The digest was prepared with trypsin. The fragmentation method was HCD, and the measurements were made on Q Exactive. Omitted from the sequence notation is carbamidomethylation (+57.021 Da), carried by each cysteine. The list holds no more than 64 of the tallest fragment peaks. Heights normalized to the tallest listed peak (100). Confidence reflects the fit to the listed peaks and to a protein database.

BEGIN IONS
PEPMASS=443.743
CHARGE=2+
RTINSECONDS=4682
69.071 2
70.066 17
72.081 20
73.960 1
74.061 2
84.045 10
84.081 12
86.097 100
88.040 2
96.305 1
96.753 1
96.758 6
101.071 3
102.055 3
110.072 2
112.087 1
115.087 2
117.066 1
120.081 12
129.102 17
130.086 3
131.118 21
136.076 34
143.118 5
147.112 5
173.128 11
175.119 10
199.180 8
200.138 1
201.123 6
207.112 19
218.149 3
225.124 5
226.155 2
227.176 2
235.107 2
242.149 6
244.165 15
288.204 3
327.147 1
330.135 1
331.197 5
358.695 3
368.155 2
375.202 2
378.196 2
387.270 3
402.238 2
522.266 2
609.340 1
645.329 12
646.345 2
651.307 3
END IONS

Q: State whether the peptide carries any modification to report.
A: No reportable modification.

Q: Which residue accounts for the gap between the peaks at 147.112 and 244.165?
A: The spacing comes out at 97.053. That corresponds to proline (P), residue mass 97.053.

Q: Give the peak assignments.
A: y1 +K = 147.112; y2 +P = 244.165; y3 +S = 331.197; y4 +A = 402.238; y6 +GW = 645.329; b2 +LQ = 242.149; y1-H2O = 129.102; y1-NH3 = 130.086; y2-H2O = 226.155; y7-H2O^2 = 378.196; b2-NH3 = 225.124; imm. P = 70.066; imm. Q-NH3 = 84.045; imm. K-NH3 = 84.081; imm. L/I = 86.097; imm. Q = 101.071

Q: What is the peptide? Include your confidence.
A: LQGWASPK
Certainty: high

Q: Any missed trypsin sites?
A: It has none.

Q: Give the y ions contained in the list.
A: y1, y2, y3, y4 and y6.

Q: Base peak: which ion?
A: mz=86.097; ion=imm. L/I; description=the immonium ion of leucine or isoleucine

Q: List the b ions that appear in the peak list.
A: b2.